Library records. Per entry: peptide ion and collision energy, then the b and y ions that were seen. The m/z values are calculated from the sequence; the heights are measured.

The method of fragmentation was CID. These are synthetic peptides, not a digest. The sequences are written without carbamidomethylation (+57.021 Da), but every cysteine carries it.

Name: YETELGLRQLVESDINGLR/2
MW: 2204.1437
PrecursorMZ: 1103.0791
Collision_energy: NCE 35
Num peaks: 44
345.224 2 y(3)
394.161 1 b(3)
459.267 4 y(4)
523.203 1 b(4)
545.780 1 b(9)^2
558.306 1 y(10)^2
572.352 59 y(5)
602.322 2 b(10)^2
622.336 1 y(11)^2
636.288 2 b(5)
687.378 9 y(6)
693.309 2 b(6)
700.386 4 y(12)^2
716.378 1 b(12)^2
759.894 1 b(13)^2
774.410 24 y(7)
785.439 5 y(14)^2
806.393 5 b(7)
817.407 18 b(14)^2
841.981 27 y(15)^2
873.949 1 b(15)^2
903.453 19 y(8)
906.502 6 y(16)^2
957.026 74 y(17)^2
959.481 9 b(17)^2
962.494 9 b(8)
1002.521 25 y(9)
1016.023 9 b(18)^2
1021.547 8 y(18)^2
1090.553 18 b(9)
1115.605 6 y(10)
1203.637 7 b(10)
1243.664 16 y(11)
1302.705 12 b(11)
1399.765 3 y(12)
1431.748 31 b(12)
1512.849 1 y(13)
1518.780 6 b(13)
1569.871 2 y(14)
1633.807 100 b(14)
1746.891 5 b(15)
1811.997 1 y(16)
1860.934 5 b(16)
1917.955 4 b(17)

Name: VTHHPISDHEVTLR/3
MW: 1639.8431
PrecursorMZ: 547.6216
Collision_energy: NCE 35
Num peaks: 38
169.595 1 b(3)^2
175.119 6 y(1)
195.129 2 y(3)^2
201.123 5 b(2)
238.124 1 b(4)^2
288.203 2 y(2)
309.184 1 y(5)^2
338.182 15 b(3)
343.193 2 b(6)^2
377.714 33 y(6)^2
389.251 13 y(3)
435.227 23 y(7)^2
444.222 8 b(8)^2
475.241 42 b(4)
478.743 14 y(8)^2
488.319 37 y(4)
512.752 13 b(9)^2
535.285 15 y(9)^2
572.294 1 b(5)
577.273 23 b(10)^2
583.812 100 y(10)^2
617.362 30 y(5)
626.807 5 b(11)^2
652.341 52 y(11)^2
677.331 3 b(12)^2
685.378 4 b(6)
720.871 44 y(12)^2
733.873 3 b(13)^2
754.421 13 y(6)
771.395 7 y(13)^2
772.410 3 b(7)
869.448 4 y(7)
887.437 13 b(8)
956.480 11 y(8)
1024.496 1 b(9)
1069.564 5 y(9)
1153.538 1 b(10)
1166.616 8 y(10)

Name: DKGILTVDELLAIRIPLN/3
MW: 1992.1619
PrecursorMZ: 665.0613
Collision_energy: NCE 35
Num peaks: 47
207.621 1 b(4)^2
244.129 2 b(2)
246.145 3 y(2)
264.163 1 b(5)^2
306.695 1 y(5)^2
314.687 1 b(6)^2
343.198 91 y(3)
363.237 1 y(6)^2
364.221 1 b(7)^2
414.235 2 b(4)
421.735 1 b(8)^2
455.298 4 y(8)^2
456.282 43 y(4)
511.840 1 y(9)^2
527.319 4 b(5)
542.798 5 b(10)^2
576.361 3 y(10)^2
599.340 9 b(11)^2
612.383 44 y(5)
628.366 3 b(6)
633.874 2 y(11)^2
634.858 9 b(12)^2
683.409 10 y(12)^2
725.467 72 y(6)
727.435 9 b(7)
733.932 1 y(13)^2
769.451 83 b(14)^2
790.475 1 y(14)^2
796.504 54 y(7)
825.993 14 b(15)^2
842.462 2 b(8)
847.017 1 y(15)^2
874.519 12 b(16)^2
875.527 8 y(16)^2
909.588 11 y(8)
931.062 100 b(17)^2
939.575 1 y(17)^2
971.504 5 b(9)
1022.672 1 y(9)
1084.589 15 b(10)
1151.715 2 y(10)
1197.672 3 b(11)
1266.742 1 y(11)
1268.710 5 b(12)
1381.794 1 b(13)
1537.895 1 b(14)
1750.047 1 y(16)

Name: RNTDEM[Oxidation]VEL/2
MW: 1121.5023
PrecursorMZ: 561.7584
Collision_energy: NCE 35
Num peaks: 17
244.117 1 b(4)^2
261.145 9 y(2)
271.151 1 b(2)
360.213 3 y(3)
372.199 1 b(3)
382.156 1 b(6)^2
431.690 21 b(7)^2
487.226 25 b(4)
496.211 100 b(8)^2
507.248 1 y(4)
616.269 3 b(5)
636.291 1 y(5)
751.318 1 y(6)
763.304 9 b(6)
852.366 1 y(7)
862.372 35 b(7)
991.415 11 b(8)

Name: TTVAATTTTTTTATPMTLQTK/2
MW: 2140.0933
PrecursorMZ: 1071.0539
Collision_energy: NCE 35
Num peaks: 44
302.171 1 b(3)
373.208 1 b(4)
376.219 3 y(3)
444.245 1 b(5)
489.303 3 y(4)
545.293 1 b(6)
546.292 1 y(10)^2
590.351 5 y(5)
646.341 1 b(7)
647.340 1 y(12)^2
697.863 1 y(13)^2
721.391 1 y(6)
747.388 1 b(8)
748.387 1 y(14)^2
798.911 1 y(15)^2
818.444 100 y(7)
848.436 2 b(9)
849.435 1 y(16)^2
884.953 1 y(17)^2
919.492 78 y(8)
920.472 30 y(18)^2
949.484 2 b(10)
970.006 1 y(19)^2
990.529 30 y(9)
1020.530 2 y(20)^2
1050.531 2 b(11)
1091.577 23 y(10)
1151.579 3 b(12)
1192.624 18 y(11)
1222.616 8 b(13)
1293.672 15 y(12)
1323.664 17 b(14)
1394.720 11 y(13)
1420.717 1 b(15)
1495.767 6 y(14)
1551.757 2 b(16)
1596.815 4 y(15)
1652.805 2 b(17)
1697.863 3 y(16)
1765.889 3 b(18)
1768.900 1 y(17)
1839.937 1 y(18)
1893.947 2 b(19)
1994.995 1 b(20)

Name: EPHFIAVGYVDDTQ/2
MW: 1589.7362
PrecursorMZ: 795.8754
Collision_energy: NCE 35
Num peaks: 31
227.103 1 b(2)
248.124 19 y(2)
363.151 13 y(3)
364.162 4 b(3)
426.224 2 b(8)^2
478.178 49 y(4)
507.756 1 b(9)^2
511.230 5 b(4)
557.290 1 b(10)^2
577.246 100 y(5)
614.803 1 b(11)^2
624.314 34 b(5)
672.317 6 b(12)^2
695.351 44 b(6)
722.841 46 b(13)^2
731.354 6 y(13)^2
740.310 23 y(6)
794.420 1 b(7)
797.331 1 y(7)
851.441 12 b(8)
896.400 86 y(8)
967.437 72 y(9)
1014.504 69 b(9)
1080.521 6 y(10)
1113.573 67 b(10)
1227.589 3 y(11)
1228.600 19 b(11)
1343.627 22 b(12)
1364.648 1 y(12)
1444.674 34 b(13)
1461.701 1 y(13)

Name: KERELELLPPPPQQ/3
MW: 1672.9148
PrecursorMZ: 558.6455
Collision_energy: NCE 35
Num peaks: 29
258.145 3 b(2)
272.148 1 b(4)^2
275.135 2 y(2)
372.188 7 y(3)
393.211 1 b(6)^2
414.246 1 b(3)
449.753 2 b(7)^2
469.241 4 y(4)
506.295 100 b(8)^2
543.289 1 b(4)
554.822 1 b(9)^2
566.293 3 y(5)
603.348 18 b(10)^2
651.874 39 b(11)^2
656.373 1 b(5)
663.346 24 y(6)
700.401 29 b(12)^2
708.896 2 y(12)^2
773.417 1 y(13)^2
776.430 1 y(7)
785.415 1 b(6)
889.514 1 y(8)
898.499 1 b(7)
1011.583 6 b(8)
1018.557 1 y(9)
1108.636 1 b(9)
1131.641 1 y(10)
1205.689 1 b(10)
1399.794 1 b(12)

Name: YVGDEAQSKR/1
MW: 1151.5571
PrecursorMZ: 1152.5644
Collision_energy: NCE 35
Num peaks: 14
320.160 1 b(3)
390.246 1 y(3)
435.187 1 b(4)
518.305 3 y(4)
564.230 1 b(5)
589.342 25 y(5)
635.267 1 b(6)
718.384 100 y(6)
763.326 5 b(7)
833.411 6 y(7)
850.358 4 b(8)
890.433 5 y(8)
978.453 18 b(9)
989.501 2 y(9)